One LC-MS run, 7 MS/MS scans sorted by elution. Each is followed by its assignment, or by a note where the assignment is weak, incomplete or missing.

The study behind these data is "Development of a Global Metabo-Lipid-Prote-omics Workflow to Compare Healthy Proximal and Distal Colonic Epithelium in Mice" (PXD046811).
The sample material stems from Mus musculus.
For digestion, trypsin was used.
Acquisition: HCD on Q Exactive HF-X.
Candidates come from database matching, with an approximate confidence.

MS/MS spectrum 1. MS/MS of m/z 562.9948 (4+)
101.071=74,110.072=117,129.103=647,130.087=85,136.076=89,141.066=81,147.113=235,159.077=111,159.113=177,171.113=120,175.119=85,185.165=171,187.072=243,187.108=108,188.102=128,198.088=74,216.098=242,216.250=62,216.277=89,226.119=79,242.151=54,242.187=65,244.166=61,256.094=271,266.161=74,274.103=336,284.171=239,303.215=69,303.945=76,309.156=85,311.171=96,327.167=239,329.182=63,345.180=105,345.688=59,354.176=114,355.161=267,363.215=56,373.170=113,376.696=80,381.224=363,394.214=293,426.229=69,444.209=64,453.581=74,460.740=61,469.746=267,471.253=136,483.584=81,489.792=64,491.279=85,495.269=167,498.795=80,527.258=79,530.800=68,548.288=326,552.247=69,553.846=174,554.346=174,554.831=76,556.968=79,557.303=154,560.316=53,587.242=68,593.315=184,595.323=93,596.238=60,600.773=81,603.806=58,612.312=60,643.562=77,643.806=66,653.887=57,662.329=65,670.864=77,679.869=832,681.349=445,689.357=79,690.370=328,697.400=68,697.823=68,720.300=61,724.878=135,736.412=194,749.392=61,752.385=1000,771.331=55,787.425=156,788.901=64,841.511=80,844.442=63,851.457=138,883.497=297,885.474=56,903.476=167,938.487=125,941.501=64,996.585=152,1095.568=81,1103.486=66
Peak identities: 175.119 y(1) +R | 771.331 y(7) | 587.242 y(10) 2+ +C(+57.02)EI | 720.300 b(7) | 327.167 b(4)-NH3 | 110.072 imm(H)
Putative peptide: GKTGC(+57.02)TDINEC(+57.02)EIGAHNC(+57.02)GR - tentative; VAGGGTAGGDRWEGEDEDEDVK - doubtful
Another precursor seems to contribute: ADSVAWNPHK (2+), giving 147.113 y(1) | 187.072 b(2) | 274.103 b(3) | 284.171 y(2) | 373.170 b(4) | 381.224 y(3) | 444.209 b(5) | 495.269 y(4) | 681.349 y(5) | 752.385 y(6) | 851.457 y(7) | 938.487 y(8)

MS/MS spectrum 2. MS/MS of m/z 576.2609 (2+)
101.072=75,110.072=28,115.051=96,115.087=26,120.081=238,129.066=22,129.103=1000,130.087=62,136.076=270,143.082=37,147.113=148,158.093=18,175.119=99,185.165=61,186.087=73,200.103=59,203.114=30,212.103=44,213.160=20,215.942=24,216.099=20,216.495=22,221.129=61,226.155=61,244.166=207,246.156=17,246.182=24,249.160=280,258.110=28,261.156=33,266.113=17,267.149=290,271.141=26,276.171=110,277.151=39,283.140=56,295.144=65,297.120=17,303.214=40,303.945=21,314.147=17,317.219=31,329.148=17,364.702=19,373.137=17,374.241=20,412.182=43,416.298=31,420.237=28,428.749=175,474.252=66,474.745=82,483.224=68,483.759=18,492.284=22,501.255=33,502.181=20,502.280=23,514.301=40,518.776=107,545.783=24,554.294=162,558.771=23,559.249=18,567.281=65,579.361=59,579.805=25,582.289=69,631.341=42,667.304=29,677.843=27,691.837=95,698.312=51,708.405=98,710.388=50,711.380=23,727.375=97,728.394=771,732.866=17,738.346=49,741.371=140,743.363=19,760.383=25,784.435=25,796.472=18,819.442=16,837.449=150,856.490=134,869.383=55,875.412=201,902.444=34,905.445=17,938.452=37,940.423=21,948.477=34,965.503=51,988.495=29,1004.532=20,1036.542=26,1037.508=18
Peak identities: 175.119 y(1) +R | 246.156 y(2) +A | 667.304 y(5) +EYE | 738.346 y(6) +A | 869.383 y(7) +M | 940.423 y(8) +A | 212.103 b(2) +NP | 283.140 b(3) +A | 158.093 y(1)-NH3 | 266.113 b(3)-NH3 | 136.076 imm(Y)
Putative peptide: NPAMAEYEAR - fairly confident
Theoretical neutral mass: 1150.5077 Da; Precursor mass error: -0.4 ppm
Another precursor seems to contribute: YIDQEELNK (2+), giving 147.113 y(1) | 261.156 y(2) | 374.241 y(3) | 760.383 y(6) | 875.412 y(7) | 988.495 y(8)

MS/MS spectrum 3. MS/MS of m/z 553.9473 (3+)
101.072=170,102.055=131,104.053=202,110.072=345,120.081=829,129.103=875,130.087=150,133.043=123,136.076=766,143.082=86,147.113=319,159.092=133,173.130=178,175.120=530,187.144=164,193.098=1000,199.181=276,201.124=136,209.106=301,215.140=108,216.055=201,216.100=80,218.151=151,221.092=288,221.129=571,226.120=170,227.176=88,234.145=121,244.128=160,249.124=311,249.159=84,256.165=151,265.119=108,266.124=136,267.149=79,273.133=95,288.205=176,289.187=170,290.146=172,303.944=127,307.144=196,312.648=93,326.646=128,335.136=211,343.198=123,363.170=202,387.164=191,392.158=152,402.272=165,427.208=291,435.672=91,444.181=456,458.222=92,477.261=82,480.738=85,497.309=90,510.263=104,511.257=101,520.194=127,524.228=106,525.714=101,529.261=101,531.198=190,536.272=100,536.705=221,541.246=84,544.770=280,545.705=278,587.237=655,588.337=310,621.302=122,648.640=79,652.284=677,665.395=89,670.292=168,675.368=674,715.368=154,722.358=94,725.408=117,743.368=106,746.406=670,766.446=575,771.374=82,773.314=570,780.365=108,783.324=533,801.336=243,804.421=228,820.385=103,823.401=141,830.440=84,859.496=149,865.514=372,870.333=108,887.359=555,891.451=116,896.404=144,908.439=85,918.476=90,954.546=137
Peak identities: 147.113 y(1) +K | 218.151 y(2) +A | 289.187 y(3) +A | 402.272 y(4) +L | 588.337 y(6) +GE | 675.368 y(7) +S | 746.406 y(8) +A | 859.496 y(9) +L | 670.292 b(5) | 801.336 b(6) +M | 129.103 y(1)-H2O | 130.087 y(1)-NH3 | 201.124 y(2)-NH3 | 387.164 b(3)-H2O | 524.228 b(4)-H2O | 652.284 b(5)-H2O | 326.646 b(5)-H2O 2+ | 783.324 b(6)-H2O | 896.404 b(7)-H2O | 102.055 a(1) | 249.124 a(2) | 216.100 internal ASG | 256.165 internal LAA | 101.072 imm(Q) | 104.053 imm(M) | 110.072 imm(H) | 120.081 imm(F)
Putative peptide: EFQHQMLASGELAAK - fairly confident
Theoretical neutral mass: 1658.8086 Da; Precursor mass error: +6.9 ppm
Another precursor seems to contribute: DKVTYTLLR (2+), giving 175.120 y(1) | 244.128 b(2) | 288.205 y(2) | 343.198 b(3) | 665.395 y(5) | 766.446 y(6) | 865.514 y(7)

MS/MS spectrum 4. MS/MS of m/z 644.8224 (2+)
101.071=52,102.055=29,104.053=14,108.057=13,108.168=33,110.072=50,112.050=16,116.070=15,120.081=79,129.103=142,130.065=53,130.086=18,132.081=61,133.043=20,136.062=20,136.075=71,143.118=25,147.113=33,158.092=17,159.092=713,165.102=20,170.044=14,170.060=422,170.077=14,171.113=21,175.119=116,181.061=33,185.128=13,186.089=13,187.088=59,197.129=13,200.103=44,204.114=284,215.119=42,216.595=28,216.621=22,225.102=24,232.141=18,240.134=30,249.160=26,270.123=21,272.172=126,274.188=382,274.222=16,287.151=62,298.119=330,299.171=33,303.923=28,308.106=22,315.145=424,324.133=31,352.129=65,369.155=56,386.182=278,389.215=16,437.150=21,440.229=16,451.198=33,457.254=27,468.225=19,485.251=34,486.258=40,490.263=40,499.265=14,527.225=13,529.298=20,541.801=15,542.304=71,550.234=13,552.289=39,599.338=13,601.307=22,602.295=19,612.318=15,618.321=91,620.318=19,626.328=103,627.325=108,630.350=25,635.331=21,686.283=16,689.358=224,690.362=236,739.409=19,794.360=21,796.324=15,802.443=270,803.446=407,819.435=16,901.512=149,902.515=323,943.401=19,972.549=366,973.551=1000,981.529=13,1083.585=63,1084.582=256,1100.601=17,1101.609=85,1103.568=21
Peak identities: 175.119 y(1) +R | 626.328 y(5) | 739.409 y(6) +L | 981.529 y(8) +EL | 308.106 b(2) +FC(+57.02) | 437.150 b(3) +E | 550.234 b(4) +L | 158.092 y(1)-NH3 | 101.071 imm(Q) | 102.055 imm(E) | 120.081 imm(F) | 133.043 imm(C(cam))
Putative peptide: FC(+57.02)ELLPPEQR - fairly confident
Theoretical neutral mass: 1287.6282 Da; Precursor mass error: +1.6 ppm
Another precursor seems to contribute: WQAVLAQTDVR (2+), giving 274.188 y(2) | 315.145 b(2) | 386.182 b(3) | 389.215 y(3) | 485.251 b(4) | 490.263 y(4) | 618.321 y(5) | 689.358 y(6) | 802.443 y(7) | 901.512 y(8) | 972.549 y(9) | 1100.601 y(10)

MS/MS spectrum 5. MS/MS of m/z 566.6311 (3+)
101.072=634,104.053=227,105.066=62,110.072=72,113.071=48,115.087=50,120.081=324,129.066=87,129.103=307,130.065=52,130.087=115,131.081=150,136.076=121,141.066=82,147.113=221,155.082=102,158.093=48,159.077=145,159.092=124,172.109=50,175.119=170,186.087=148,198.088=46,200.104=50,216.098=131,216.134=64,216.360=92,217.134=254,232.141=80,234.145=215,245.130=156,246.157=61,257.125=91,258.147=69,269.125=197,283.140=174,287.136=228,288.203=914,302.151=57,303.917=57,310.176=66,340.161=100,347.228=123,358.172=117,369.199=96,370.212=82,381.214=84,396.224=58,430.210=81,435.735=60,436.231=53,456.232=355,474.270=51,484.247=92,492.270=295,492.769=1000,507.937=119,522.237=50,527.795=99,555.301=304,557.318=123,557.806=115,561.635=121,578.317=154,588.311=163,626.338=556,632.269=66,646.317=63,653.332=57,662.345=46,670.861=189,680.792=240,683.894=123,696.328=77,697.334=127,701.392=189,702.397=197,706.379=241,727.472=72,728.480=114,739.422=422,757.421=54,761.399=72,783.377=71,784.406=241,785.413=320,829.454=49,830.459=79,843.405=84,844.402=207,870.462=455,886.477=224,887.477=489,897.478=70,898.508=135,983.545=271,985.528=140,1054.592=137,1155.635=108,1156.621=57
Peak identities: 175.119 y(1) +R | 232.141 y(2) +G | 369.199 y(3) +H | 456.232 y(4) +S | 555.301 y(5) +V | 626.338 y(6) +A | 739.422 y(7) +L | 370.212 y(7) 2+ | 870.462 y(8) +M | 435.735 y(8) 2+ | 983.545 y(9) +L | 1054.592 y(10) +A | 527.795 y(10) 2+ | 1155.635 y(11) +T | 578.317 y(11) 2+ | 670.861 y(13) 2+ +GQ | 706.379 y(14) 2+ +A | 159.077 b(2) +AS | 287.136 b(3) +Q | 358.172 b(4) +A | 158.093 y(1)-NH3 | 662.345 y(13)-NH3 2+ | 761.399 y(15)-H2O 2+ | 141.066 b(2)-H2O | 269.125 b(3)-H2O | 340.161 b(4)-H2O | 697.334 b(8)-H2O | 131.081 a(2) | 257.125 internal QAG | 258.147 internal AVS | 101.072 imm(Q) | 104.053 imm(M) | 110.072 imm(H)
Putative peptide: ASQAGQTALMLAVSHGR - confident
Theoretical neutral mass: 1696.8679 Da; Precursor mass error: +2.1 ppm
Another precursor seems to contribute: FPGQLNADLR (2+), giving 245.130 b(2) | 288.203 y(2) | 302.151 b(3) | 430.210 b(4) | 474.270 y(4) | 588.311 y(5) | 701.392 y(6) | 829.454 y(7) | 843.405 b(8) | 886.477 y(8)

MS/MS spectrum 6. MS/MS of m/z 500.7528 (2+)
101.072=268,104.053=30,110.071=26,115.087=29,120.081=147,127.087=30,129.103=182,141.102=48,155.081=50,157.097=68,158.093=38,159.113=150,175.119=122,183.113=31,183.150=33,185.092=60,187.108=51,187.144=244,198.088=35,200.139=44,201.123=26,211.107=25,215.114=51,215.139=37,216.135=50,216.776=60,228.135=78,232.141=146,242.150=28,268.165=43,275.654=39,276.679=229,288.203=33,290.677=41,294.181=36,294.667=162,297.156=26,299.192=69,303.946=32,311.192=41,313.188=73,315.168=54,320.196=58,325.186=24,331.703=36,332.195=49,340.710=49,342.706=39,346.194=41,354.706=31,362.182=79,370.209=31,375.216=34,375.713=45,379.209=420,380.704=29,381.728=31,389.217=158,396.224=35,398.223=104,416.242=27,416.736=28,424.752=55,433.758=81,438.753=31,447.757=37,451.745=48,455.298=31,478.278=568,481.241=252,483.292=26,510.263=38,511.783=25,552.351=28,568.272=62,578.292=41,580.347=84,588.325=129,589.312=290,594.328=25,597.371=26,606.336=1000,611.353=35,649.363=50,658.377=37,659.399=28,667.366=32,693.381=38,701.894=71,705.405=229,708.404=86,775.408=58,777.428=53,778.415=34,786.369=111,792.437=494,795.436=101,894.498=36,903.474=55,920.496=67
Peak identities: 294.181 y(2) +FK | 510.263 y(4) +SE | 786.369 y(6) +FE | 215.139 b(2) +TI | 578.292 b(5) +FES | 129.103 y(1)-H2O | 187.144 a(2) | 120.081 imm(F)
Putative peptide: TIFESEFK - fairly confident
Theoretical neutral mass: 999.4913 Da; Precursor mass error: -0.3 ppm
Another precursor seems to contribute: PSKGPLQSVQVFGR (3+), giving 175.119 y(1) | 185.092 b(2) | 232.141 y(2) | 313.188 b(3) | 370.209 b(4) | 379.209 y(3) | 478.278 y(4) | 580.347 b(6) | 606.336 y(5) | 705.405 y(6) | 708.404 b(7) | 792.437 y(7) | 795.436 b(8) | 920.496 y(8)

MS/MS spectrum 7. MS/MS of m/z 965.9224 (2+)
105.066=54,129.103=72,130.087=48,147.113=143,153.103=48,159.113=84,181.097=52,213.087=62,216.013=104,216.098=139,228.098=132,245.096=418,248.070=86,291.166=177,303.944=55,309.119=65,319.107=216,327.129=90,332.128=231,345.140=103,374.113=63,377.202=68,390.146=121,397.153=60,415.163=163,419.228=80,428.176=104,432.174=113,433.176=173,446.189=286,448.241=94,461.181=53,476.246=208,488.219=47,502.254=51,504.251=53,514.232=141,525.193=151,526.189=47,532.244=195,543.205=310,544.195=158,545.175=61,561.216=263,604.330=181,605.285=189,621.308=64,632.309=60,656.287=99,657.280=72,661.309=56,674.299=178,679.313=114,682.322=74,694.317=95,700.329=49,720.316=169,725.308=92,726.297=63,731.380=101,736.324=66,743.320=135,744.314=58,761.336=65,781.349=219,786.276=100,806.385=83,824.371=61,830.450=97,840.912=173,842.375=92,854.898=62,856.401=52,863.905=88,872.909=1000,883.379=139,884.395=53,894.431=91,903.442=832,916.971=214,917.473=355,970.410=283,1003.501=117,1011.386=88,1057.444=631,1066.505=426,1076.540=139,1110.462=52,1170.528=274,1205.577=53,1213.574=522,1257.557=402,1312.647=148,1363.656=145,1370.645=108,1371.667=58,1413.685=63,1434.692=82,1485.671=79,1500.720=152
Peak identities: 147.113 y(1) +K | 291.166 y(3) +GS | 419.228 y(4) +Q | 476.246 y(5) +G | 605.285 y(6) +E | 720.316 y(7) +D | 883.379 y(8) +Y | 970.410 y(9) +S | 1057.444 y(10) +S | 1170.528 y(11) +L | 1257.557 y(12) +S | 1370.645 y(13) +L | 1485.671 y(14) +D | 345.140 b(3) +(+42.01)-STN | 446.189 b(4) +T | 561.216 b(5) +D | 674.299 b(6) +L | 761.336 b(7) +S | 129.103 y(1)-H2O | 130.087 y(1)-NH3 | 842.375 y(16)-NH3 2+ | 213.087 b(2)-H2O | 327.129 b(3)-H2O | 428.176 b(4)-H2O | 543.205 b(5)-H2O | 656.287 b(6)-H2O | 743.320 b(7)-H2O | 856.401 b(8)-H2O | 432.174 internal TNTD
Putative peptide: (+42.01)-STNTDLSLSSYDEGQGSK - fairly confident
Theoretical neutral mass: 1929.8440 Da; Precursor mass error: -7.1 ppm
Another precursor seems to contribute: SVPM(+15.99)STVFYPSDGVATEK (2+), giving 377.202 y(3) | 448.241 y(4) | 604.330 y(6) | 806.385 y(8) | 903.442 y(9) | 1066.505 y(10) | 1213.574 y(11) | 1312.647 y(12) | 1413.685 y(13) | 1500.720 y(14)